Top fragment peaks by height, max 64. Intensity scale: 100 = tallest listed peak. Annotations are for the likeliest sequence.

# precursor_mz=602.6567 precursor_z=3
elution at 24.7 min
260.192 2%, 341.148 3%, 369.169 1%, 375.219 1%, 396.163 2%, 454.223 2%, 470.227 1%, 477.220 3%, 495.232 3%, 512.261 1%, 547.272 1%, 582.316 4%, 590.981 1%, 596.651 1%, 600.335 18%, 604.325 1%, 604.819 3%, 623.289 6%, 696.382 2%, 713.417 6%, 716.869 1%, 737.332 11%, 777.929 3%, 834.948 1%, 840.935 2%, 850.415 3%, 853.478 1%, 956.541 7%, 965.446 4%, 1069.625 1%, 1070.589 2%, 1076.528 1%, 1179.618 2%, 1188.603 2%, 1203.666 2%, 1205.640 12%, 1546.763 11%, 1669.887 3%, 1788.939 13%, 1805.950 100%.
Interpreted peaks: int. PQD (341.148), b7²⁺ (369.169), y3 (375.219), b4 (396.163), b5-H2O (477.220), b5 (495.232), b10²⁺ (547.272), prec-H2O³⁺ (596.651), y5 (600.335), b6 (623.289), y6 (713.417), b7 (737.332), y14²⁺ (777.929), y15²⁺ (834.948), b8 (850.415), y8 (956.541), b9 (965.446), y9 (1069.625), b11-H2O (1188.603), b14 (1546.763), prec (1805.950)
Potential peptides:
* HNGSVQNIDKIPQDLK, 99%
Mods: none
Molecular formula: C77H128N24O26
Intensity explained: 77%
Bonds covered: 12 of 15
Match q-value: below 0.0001
Taxon: Flavobacterium johnsoniae

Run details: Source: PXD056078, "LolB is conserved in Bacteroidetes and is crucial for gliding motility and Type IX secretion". Source species: Flavobacterium johnsoniae. Proteins were cut into peptides with trypsin. The mass spectrometer was timsTOF Pro.